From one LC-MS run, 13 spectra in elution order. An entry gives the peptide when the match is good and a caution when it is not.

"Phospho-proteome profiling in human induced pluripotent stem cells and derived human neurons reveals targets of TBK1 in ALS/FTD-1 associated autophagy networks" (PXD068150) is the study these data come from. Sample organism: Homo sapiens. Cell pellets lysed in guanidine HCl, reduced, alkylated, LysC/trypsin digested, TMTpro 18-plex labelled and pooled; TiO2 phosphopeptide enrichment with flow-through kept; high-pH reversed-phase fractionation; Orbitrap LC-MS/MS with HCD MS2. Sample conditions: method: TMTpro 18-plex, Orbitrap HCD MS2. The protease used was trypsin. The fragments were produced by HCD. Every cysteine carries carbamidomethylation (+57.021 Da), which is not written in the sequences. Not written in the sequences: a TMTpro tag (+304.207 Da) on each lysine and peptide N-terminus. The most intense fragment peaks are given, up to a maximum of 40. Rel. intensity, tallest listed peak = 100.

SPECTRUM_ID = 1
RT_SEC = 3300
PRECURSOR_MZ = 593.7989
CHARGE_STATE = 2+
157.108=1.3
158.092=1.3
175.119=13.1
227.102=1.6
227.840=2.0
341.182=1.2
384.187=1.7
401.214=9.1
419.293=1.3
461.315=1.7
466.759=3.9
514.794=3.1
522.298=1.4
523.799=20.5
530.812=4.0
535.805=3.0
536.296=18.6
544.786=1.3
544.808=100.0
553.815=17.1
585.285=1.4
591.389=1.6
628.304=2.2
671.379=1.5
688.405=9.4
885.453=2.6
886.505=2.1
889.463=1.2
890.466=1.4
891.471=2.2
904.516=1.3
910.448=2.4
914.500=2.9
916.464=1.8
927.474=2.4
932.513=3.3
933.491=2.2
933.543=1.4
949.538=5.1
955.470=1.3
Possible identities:
1. RSAS[Phospho]PER: 0.85
2. none of these: 0.15
From protein: Serine/arginine-rich splicing factor 7 (SRSF7, Q16629)
Fragment matches:
| m/z | ion |
|---|---|
| 157.11 | y1-H2O |
| 158.09 | y1-NH3 |
| 175.12 | y1 |
| 227.10 | internal-PE |
| 384.19 | y3-NH3 |
| 401.21 | y3 |
| 461.32 | b1 |
| 544.81 | parent-H3PO4++ |
| 585.29 | parent-NH3++ |
| 591.39 | a3 |
| 628.30 | y6-H3PO4 |
| 688.41 | b4-H3PO4 |
| 914.50 | b6-H3PO4 |

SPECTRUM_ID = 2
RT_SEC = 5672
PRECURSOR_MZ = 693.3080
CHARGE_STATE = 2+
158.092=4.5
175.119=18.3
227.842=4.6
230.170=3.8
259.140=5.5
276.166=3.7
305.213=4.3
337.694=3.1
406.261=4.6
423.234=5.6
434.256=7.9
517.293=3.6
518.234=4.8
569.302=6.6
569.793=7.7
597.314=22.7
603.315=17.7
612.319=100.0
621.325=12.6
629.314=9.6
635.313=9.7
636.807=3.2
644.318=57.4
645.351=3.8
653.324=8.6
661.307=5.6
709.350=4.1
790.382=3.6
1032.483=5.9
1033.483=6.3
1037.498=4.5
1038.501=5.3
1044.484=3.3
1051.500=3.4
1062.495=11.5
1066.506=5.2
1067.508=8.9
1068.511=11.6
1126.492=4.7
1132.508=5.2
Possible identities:
1. EM[Oxidation]QSS[Phospho]FTR: 0.55
2. EM[Oxidation]QS[Phospho]SFTR: 0.45
From protein: BRCA1-A complex subunit RAP80 (UIMC1, Q96RL1)
Fragment matches, taking the likeliest candidate:
| m/z | ion |
|---|---|
| 158.09 | y1-NH3 |
| 175.12 | y1 |
| 259.14 | y2-NH3 |
| 276.17 | y2 |
| 305.21 | whole tag |
| 406.26 | a1 |
| 423.23 | y3 |
| 434.26 | b1 |
| 517.29 | b2-CH4SO |
| 644.32 | parent-H3PO4++ |
| 645.35 | b3-CH4SO |
| 661.31 | parent-CH4SO++ |
| 709.35 | b3 |

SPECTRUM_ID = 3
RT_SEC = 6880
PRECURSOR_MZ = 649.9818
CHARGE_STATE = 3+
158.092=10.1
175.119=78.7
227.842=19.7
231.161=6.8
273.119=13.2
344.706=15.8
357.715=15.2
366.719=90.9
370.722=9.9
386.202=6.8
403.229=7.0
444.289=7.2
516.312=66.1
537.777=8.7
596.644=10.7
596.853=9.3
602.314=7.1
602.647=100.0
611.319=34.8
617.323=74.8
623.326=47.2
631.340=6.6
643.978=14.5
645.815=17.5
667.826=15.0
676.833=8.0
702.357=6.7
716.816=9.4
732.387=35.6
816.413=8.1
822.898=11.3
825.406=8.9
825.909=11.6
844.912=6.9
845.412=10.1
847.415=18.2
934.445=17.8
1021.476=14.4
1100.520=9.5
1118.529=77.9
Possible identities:
1. RTTS[Phospho]PSSDTDLLDR: 0.95
From protein: PHD finger protein 12 (PHF12, Q96QT6)
Fragment matches:
| m/z | ion |
|---|---|
| 158.09 | y1-NH3 |
| 175.12 | y1 |
| 231.16 | b1++ |
| 273.12 | y2-NH3 |
| 366.72 | b4-H3PO4++ |
| 386.20 | y3-NH3 |
| 403.23 | y3 |
| 516.31 | y4 |
| 617.32 | parent-H3PO4+++ |
| 631.34 | y5 |
| 643.98 | parent-H2O+++ |
| 667.83 | b10-H3PO4++ |
| 716.82 | b10++ |
| 732.39 | y6 |
| 847.42 | y7 |
| 934.45 | y8 |
| 1021.48 | y9 |
| 1100.52 | y10-H2O |
| 1118.53 | y10 |

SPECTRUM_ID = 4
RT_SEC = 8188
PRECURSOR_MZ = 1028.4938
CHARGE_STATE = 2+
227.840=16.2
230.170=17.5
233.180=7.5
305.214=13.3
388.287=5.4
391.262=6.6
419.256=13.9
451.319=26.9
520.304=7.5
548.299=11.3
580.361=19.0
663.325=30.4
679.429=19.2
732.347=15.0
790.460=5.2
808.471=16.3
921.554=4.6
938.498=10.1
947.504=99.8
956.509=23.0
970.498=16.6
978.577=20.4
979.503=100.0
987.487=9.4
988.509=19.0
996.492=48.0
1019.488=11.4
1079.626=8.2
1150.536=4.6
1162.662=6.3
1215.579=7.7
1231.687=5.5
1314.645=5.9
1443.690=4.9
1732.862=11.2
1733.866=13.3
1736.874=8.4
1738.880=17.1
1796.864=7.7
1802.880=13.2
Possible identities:
1. NEDS[Phospho]M[Oxidation]TGIEVEK: 0.99
From protein: Methylcytosine dioxygenase TET1 (TET1, Q8NFU7)
Fragment matches:
| m/z | ion |
|---|---|
| 305.21 | whole tag |
| 391.26 | a1 |
| 419.26 | b1 |
| 451.32 | y1 |
| 520.30 | a2 |
| 548.30 | b2 |
| 580.36 | y2 |
| 663.33 | b3 |
| 679.43 | y3 |
| 732.35 | b4-H3PO4 |
| 790.46 | y4-H2O |
| 808.47 | y4 |
| 921.55 | y5 |
| 978.58 | y6 |
| 979.50 | parent-H3PO4++ |
| 996.49 | parent-CH4SO++ |
| 1019.49 | parent-H2O++ |
| 1079.63 | y7 |
| 1150.54 | b8-H3PO4 |
| 1162.66 | y8-CH4SO |

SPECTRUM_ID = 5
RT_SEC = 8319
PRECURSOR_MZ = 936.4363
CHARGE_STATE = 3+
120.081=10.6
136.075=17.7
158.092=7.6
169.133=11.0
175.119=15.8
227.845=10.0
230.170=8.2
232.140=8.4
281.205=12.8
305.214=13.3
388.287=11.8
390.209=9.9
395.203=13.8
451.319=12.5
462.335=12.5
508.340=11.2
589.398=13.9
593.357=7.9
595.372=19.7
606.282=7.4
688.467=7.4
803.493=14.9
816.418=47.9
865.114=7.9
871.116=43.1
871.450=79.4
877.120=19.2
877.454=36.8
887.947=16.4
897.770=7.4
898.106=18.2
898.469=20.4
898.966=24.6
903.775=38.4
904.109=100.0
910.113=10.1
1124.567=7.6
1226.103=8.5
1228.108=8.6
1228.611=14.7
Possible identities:
1. S[Phospho]SGPSLAGTAESRPQT[Phospho]PLSEASGR: 0.30
2. SSGPS[Phospho]LAGTAESRPQT[Phospho]PLSEASGR: 0.25
3. SS[Phospho]GPSLAGTAESRPQT[Phospho]PLSEASGR: 0.20
4. none of these: 0.25
Fragment matches, taking the likeliest candidate:
| m/z | ion |
|---|---|
| 158.09 | y1-NH3 |
| 175.12 | y1 |
| 232.14 | y2 |
| 305.21 | whole tag |
| 390.21 | y4 |
| 606.28 | y6 |
| 816.42 | y8 |
| 903.78 | parent-H3PO4+++ |
| 904.11 | parent-H3PO4+++ M+1 |
| 1124.57 | y11-H3PO4 |

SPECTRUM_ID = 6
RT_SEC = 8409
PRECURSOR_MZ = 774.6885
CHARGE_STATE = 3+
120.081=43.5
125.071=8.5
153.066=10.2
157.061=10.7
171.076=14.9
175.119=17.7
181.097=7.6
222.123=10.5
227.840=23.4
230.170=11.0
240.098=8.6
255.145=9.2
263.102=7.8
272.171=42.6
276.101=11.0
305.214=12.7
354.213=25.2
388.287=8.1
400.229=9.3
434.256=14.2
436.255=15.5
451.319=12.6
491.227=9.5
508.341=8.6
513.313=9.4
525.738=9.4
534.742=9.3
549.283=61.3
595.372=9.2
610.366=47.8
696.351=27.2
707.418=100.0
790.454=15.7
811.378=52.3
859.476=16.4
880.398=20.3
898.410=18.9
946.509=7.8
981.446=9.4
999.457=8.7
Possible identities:
1. EDFDSTSSSSST[Phospho]PPLQPR: 0.75
2. EDFDSTS[Phospho]SSSSTPPLQPR: 0.05
3. EDFDSTSSSSS[Phospho]TPPLQPR: 0.05
From protein: Cullin-4B (CUL4B, Q13620)
Fragment matches, taking the likeliest candidate:
| m/z | ion |
|---|---|
| 120.08 | imm. F |
| 175.12 | y1 |
| 255.15 | y2-NH3 |
| 263.10 | internal-DF |
| 272.17 | y2 |
| 305.21 | whole tag |
| 354.21 | y6++ |
| 400.23 | y3 |
| 434.26 | b1 |
| 436.26 | internal-PPLQ |
| 513.31 | y4 |
| 549.28 | b2 |
| 610.37 | y5 |
| 696.35 | b3 |
| 707.42 | y6 |
| 790.45 | y7-H3PO4 |
| 811.38 | b4 |
| 880.40 | b5-H2O |
| 898.41 | b5 |
| 981.45 | b6-H2O |
| 999.46 | b6 |

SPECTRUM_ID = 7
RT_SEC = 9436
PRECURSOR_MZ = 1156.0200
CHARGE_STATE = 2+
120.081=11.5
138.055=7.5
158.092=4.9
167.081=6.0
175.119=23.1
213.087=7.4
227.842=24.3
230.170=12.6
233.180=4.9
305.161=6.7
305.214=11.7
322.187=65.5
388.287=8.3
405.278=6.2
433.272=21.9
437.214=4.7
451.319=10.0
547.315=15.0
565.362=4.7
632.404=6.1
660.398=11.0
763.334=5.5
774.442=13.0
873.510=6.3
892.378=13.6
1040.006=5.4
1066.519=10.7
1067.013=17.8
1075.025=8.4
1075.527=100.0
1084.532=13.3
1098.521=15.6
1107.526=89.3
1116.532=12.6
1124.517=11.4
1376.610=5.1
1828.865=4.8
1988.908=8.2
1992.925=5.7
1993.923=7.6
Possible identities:
1. QNLNVS[Phospho]LSDEM[Oxidation]NEDFR: 0.60
2. QNLNVSLS[Phospho]DEM[Oxidation]NEDFR: 0.40
From protein: Centrosomal protein of 192 kDa (CEP192, Q8TEP8)
Fragment matches, taking the likeliest candidate:
| m/z | ion |
|---|---|
| 120.08 | imm. F |
| 158.09 | y1-NH3 |
| 175.12 | y1 |
| 305.16 | y2-NH3 |
| 305.21 | whole tag |
| 322.19 | y2 |
| 405.28 | a1 |
| 433.27 | b1 |
| 437.21 | y3 |
| 547.32 | b2 |
| 632.40 | a3 |
| 660.40 | b3 |
| 763.33 | y6-CH4SO |
| 774.44 | b4 |
| 873.51 | b5 |
| 892.38 | y7-CH4SO |

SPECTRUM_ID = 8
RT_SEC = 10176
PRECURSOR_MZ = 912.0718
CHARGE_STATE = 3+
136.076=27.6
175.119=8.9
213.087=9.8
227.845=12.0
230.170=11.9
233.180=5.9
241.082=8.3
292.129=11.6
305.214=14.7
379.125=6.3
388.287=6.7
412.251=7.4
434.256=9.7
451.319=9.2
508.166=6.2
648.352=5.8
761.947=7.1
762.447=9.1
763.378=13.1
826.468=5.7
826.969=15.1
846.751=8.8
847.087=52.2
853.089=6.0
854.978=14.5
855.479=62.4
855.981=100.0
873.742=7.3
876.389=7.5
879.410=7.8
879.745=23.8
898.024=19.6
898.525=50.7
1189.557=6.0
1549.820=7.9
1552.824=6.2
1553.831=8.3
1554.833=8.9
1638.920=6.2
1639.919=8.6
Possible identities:
1. EVDDILGEGS[Phospho]DDS[Phospho]DSEKR: 0.65
2. EVDDILGEGSDDS[Phospho]DS[Phospho]EKR: 0.10
3. EVDDILGEGS[Phospho]DDSDS[Phospho]EKR: 0.10
From protein: RNA polymerase II subunit A C-terminal domain phosphatase (CTDP1, Q9Y5B0)
Fragment matches, taking the likeliest candidate:
| m/z | ion |
|---|---|
| 175.12 | y1 |
| 305.21 | whole tag |
| 412.25 | y4++ |
| 434.26 | b1 |
| 648.35 | b3 |
| 763.38 | b4 |
| 879.41 | parent-H3PO4+++ |
| 879.75 | parent-H3PO4+++ M+1 |

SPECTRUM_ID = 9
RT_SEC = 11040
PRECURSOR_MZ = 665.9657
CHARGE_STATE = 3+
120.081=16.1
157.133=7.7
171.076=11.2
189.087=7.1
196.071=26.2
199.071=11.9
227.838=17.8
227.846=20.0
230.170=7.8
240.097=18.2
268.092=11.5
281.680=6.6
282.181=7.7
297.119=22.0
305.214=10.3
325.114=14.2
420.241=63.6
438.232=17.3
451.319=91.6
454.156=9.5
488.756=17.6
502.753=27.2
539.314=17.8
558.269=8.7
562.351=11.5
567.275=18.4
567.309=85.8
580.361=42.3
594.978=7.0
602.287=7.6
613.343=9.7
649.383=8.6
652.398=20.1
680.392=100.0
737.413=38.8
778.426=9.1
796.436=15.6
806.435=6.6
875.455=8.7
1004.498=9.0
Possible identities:
1. DFLGS[Phospho]S[Phospho]EESEK: 0.55
2. DFLGSS[Phospho]EES[Phospho]EK: 0.25
3. DFLGS[Phospho]SEES[Phospho]EK: 0.15
From protein: Lethal(2) giant larvae protein homolog 1 (LLGL1, Q15334)
Fragment matches, taking the likeliest candidate:
| m/z | ion |
|---|---|
| 120.08 | imm. F |
| 281.68 | y2-H2O++ |
| 305.21 | whole tag |
| 420.24 | b1 |
| 451.32 | y1 |
| 539.31 | a2 |
| 562.35 | y2-H2O |
| 567.31 | b2 |
| 580.36 | y2 |
| 649.38 | y3-H2O |
| 652.40 | a3 |
| 680.39 | b3 |
| 737.41 | b4 |
| 778.43 | y4-H2O |
| 796.44 | y4 |
| 806.44 | b5-H3PO4 |

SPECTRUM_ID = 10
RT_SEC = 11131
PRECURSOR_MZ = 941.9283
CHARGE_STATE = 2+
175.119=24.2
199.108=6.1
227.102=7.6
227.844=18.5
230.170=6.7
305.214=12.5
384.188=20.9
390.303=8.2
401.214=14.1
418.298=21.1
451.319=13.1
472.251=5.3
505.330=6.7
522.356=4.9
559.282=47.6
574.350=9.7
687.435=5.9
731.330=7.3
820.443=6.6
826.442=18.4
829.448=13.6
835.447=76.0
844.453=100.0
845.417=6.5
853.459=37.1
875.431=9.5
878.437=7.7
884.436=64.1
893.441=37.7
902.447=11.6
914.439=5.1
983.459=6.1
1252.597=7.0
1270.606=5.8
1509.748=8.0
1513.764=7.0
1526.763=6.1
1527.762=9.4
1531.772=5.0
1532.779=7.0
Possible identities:
1. LSS[Phospho]LS[Phospho]SLGDSAPER: 0.45
2. LSS[Phospho]LSS[Phospho]LGDSAPER: 0.40
3. LSSLS[Phospho]S[Phospho]LGDSAPER: 0.10
From protein: Rho guanine nucleotide exchange factor 11 (ARHGEF11, O15085)
Fragment matches, taking the likeliest candidate:
| m/z | ion |
|---|---|
| 175.12 | y1 |
| 305.21 | whole tag |
| 384.19 | y3-NH3 |
| 390.30 | a1 |
| 401.21 | y3 |
| 418.30 | b1 |
| 472.25 | y4 |
| 505.33 | b2 |
| 559.28 | y5 |
| 574.35 | b3-H3PO4 |
| 687.44 | b4-H3PO4 |
| 731.33 | y7 |

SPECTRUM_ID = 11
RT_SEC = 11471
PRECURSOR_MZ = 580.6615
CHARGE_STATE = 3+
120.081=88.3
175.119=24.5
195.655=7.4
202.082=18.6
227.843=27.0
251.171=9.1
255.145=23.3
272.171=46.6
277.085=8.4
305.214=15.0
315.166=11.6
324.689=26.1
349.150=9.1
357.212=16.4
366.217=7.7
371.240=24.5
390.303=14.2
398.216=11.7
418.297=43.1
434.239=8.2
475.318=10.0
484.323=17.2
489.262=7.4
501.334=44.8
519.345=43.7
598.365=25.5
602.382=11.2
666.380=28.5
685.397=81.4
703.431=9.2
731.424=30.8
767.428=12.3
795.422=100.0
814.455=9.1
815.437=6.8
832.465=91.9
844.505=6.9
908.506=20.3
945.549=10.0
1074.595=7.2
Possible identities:
1. ITM[Oxidation]ELFSNIVPR: 0.99
From protein: E3 SUMO-protein ligase RanBP2 (RANBP2, P49792)
Fragment matches:
| m/z | ion |
|---|---|
| 120.08 | imm. F |
| 175.12 | y1 |
| 202.08 | internal-SN |
| 255.15 | y2-NH3 |
| 272.17 | y2 |
| 277.09 | internal-M[Oxidation]E |
| 305.21 | whole tag |
| 315.17 | internal-SNI |
| 349.15 | internal-FSN |
| 371.24 | y3 |
| 390.30 | a1 |
| 418.30 | b1 |
| 484.32 | y4 |
| 501.33 | b2-H2O |
| 519.35 | b2 |
| 598.37 | y5 |
| 602.38 | b3-CH4SO |
| 666.38 | b3 |
| 685.40 | y6 |
| 731.42 | b4-CH4SO |
| 767.43 | a4 |
| 795.42 | b4 |
| 814.46 | y7-H2O |
| 815.44 | y7-NH3 |
| 832.47 | y7 |
| 844.51 | b5-CH4SO |
| 908.51 | b5 |
| 945.55 | y8 |
| 1074.60 | y9 |

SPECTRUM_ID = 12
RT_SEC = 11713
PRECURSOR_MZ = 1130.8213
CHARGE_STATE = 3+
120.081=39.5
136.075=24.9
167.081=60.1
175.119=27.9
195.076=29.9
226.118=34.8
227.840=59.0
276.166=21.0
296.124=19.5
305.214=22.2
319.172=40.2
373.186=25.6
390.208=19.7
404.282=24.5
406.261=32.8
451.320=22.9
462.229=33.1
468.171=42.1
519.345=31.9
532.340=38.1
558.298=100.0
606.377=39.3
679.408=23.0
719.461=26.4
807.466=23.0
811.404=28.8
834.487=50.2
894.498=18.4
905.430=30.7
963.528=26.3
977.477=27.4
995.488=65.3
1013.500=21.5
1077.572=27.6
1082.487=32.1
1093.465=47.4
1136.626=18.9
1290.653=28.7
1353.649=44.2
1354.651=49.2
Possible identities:
1. TISIDENM[Oxidation]EPS[Phospho]PTGDFYPSPSS[Phospho]PAAGSR: 0.60
2. TISIDENM[Oxidation]EPS[Phospho]PTGDFYPSPS[Phospho]SPAAGSR: 0.15
3. TISIDENM[Oxidation]EPSPT[Phospho]GDFYPSPSS[Phospho]PAAGSR: 0.05
4. TISIDENM[Oxidation]EPSPTGDFY[Phospho]PSPSS[Phospho]PAAGSR: 0.05
From protein: Nuclear factor 1 B-type (NFIB, O00712)
Fragment matches, taking the likeliest candidate:
| m/z | ion |
|---|---|
| 120.08 | imm. F |
| 136.08 | imm. Y |
| 175.12 | y1 |
| 305.21 | whole tag |
| 319.17 | y3 |
| 373.19 | y4-NH3 |
| 390.21 | y4 |
| 406.26 | b1 |
| 519.35 | b2 |
| 558.30 | y6 |
| 606.38 | b3 |
| 719.46 | b4 |
| 811.40 | y9-H3PO4 |
| 834.49 | b5 |
| 963.53 | b6 |
| 995.49 | y11-H3PO4 |
| 1077.57 | b7 |
| 1093.47 | y11 |
| 1353.65 | b9 |
| 1354.65 | b9 M+1 |

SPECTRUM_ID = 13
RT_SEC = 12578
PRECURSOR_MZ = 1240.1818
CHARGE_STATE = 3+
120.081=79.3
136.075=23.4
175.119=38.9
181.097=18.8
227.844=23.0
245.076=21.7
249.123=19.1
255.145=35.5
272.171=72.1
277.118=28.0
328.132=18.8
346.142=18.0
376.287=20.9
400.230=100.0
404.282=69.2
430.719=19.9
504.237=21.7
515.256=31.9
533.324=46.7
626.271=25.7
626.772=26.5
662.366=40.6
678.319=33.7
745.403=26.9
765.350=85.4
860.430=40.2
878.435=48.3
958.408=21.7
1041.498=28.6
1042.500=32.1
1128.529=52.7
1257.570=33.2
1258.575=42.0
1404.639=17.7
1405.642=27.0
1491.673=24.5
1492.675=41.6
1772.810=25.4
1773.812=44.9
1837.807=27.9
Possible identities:
1. VEET[Phospho]DM[Oxidation]EDEFEQPTM[Oxidation]SFESYLSYDQPR: 0.99
From protein: Elongin-A (ELOA, Q14241)
Fragment matches:
| m/z | ion |
|---|---|
| 120.08 | imm. F |
| 136.08 | imm. Y |
| 175.12 | y1 |
| 245.08 | internal-ED |
| 249.12 | internal-EF-CO |
| 255.15 | y2-NH3 |
| 272.17 | y2 |
| 277.12 | internal-EF |
| 328.13 | internal-PTM[Oxidation]-H2O |
| 346.14 | internal-PTM[Oxidation] |
| 376.29 | a1 |
| 400.23 | y3 |
| 404.28 | b1 |
| 430.72 | y7-H2O++ |
| 515.26 | y4 |
| 533.32 | b2 |
| 662.37 | b3 |
| 678.32 | y5 |
| 745.40 | b4-H3PO4 |
| 765.35 | y6 |
| 860.43 | b5-H3PO4 |
| 878.44 | y7 |
| 958.41 | b5 |
| 1041.50 | y8 |
| 1042.50 | y8 M+1 |
| 1128.53 | y9 |
| 1257.57 | y10 |
| 1258.58 | y10 M+1 |
| 1404.64 | y11 |
| 1405.64 | y11 M+1 |
| 1491.67 | y12 |
| 1492.68 | y12 M+1 |
| 1772.81 | y15-CH4SO |
| 1773.81 | y15-CH4SO M+1 |